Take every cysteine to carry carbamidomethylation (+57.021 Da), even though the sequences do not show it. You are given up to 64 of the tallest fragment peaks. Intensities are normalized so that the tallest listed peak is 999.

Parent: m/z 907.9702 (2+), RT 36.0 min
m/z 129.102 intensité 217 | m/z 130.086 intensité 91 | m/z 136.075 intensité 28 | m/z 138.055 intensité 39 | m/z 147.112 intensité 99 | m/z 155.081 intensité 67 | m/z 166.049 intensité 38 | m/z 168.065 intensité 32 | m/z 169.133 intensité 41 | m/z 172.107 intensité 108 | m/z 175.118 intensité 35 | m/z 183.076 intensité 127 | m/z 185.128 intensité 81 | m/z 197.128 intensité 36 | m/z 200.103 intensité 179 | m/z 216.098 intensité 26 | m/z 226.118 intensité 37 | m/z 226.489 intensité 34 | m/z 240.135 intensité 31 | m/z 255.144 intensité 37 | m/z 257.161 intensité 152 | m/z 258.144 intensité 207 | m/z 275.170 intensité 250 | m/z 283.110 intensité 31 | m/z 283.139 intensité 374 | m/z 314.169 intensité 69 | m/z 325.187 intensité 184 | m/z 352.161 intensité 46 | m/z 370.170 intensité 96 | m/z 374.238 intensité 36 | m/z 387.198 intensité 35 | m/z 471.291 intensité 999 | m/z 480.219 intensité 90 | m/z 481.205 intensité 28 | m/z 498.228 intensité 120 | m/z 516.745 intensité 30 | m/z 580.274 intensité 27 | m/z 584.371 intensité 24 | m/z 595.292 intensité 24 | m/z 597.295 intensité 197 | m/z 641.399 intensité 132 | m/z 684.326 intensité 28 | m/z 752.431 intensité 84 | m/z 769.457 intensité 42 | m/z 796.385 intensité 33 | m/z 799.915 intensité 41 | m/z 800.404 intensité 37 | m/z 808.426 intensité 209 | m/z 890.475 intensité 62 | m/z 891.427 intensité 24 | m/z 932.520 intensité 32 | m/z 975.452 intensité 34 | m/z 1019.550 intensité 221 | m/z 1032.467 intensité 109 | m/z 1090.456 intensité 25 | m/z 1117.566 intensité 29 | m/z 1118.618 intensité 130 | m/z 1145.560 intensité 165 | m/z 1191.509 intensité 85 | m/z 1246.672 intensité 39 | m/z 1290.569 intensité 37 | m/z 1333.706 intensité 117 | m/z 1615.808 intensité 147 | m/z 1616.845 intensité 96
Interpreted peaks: 147.112 is y1 +K, 275.170 is y2 +Q, 374.238 is y3 +V, 471.291 is y4 +P, 584.371 is y5 +L, 641.399 is y6 +G, 769.457 is y7 +Q, 932.520 is y8 +Y, 1019.550 is y9 +S, 1118.618 is y10 +V, 1246.672 is y11 +Q, 1333.706 is y12 +S, 808.426 is y15²⁺ +PGQ, 200.103 is b2 +AQ, 796.385 is b8, 129.102 is y1-H2O, 130.086 is y1-NH3, 257.161 is y2-H2O, 258.144 is y2-NH3, 752.431 is y7-NH3, 799.915 is y15-NH3²⁺, 183.076 is b2-NH3, 172.107 is a2, 155.081 is int. PG, 169.133 is int. PV-CO, 197.128 is int. PV, 216.098 is int. QS, 226.118 is int. QP, 283.139 is int. QPG, 325.187 is int. PVQ, 370.170 is int. PGQS, 498.228 is int. PGQSQ, 597.295 is int. PGQSQV, 136.075 is imm(Y)
Best candidate: AQPGQSQVSYQGLPVQK
Confidence in the match: confident
Modifications: none
Bond coverage: 13 of 16
Taxon: Homo sapiens
Order taken from the database: A1-Q2, P3-Q5

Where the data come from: The sample was taken from Homo sapiens. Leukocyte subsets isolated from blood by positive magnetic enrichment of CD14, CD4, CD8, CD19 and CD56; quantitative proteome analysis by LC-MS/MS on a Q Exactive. Sample details: clinical group: rheumatoid arthritis; material: CD19+ B cells; treatment: tocilizumab; time: 4 months; method: LC-MS/MS Q Exactive. Note that fragmentation was by HCD.